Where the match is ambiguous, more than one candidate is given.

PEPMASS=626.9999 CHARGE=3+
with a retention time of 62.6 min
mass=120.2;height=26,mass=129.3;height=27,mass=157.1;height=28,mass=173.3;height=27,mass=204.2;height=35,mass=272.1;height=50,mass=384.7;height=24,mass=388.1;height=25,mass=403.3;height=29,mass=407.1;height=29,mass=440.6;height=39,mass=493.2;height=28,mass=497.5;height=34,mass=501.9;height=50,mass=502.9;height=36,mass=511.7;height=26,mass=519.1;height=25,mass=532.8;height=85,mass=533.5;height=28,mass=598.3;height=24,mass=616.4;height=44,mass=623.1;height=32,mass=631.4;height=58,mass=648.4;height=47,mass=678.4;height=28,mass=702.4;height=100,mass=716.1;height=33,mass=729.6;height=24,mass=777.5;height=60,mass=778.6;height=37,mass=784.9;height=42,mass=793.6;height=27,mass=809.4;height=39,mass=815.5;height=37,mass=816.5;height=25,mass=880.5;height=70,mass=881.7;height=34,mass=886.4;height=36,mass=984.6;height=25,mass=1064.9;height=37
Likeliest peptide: RPGGPETGGALALAEVMPR
Match confidence: 99%
Alternative assignments: -
PTMs: none
Elemental formula: C80H135N25O25S
Monoisotopic mass: 1877.9782 Da
Bond coverage: 9 of 18
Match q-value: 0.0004
Measured neutral mass: 1877.978 Da
Fragment matches: 702.4 is y6, 532.8 is b12^2, 880.5 is b10, 631.4 is y5, 272.1 is y2, 784.9 is y16^2, 809.4 is b9, 440.6 is b10^2, 815.5 is y7, 886.4 is y8, 497.5 is b11^2, 403.3 is y3, 157.1 is y1-H2O, 678.4 is b7-NH3, 129.3 is a1, 816.5 is y7 13C

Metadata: The material is from Methylorubrum extorquens PA1. Recorded for this sample: strain: PA1; material: bacterial cells. The digesting enzyme was trypsin. Which instrument and fragmentation? Orbitrap Fusion and HCD. Fragment m/z values are accurate only to about 0.5.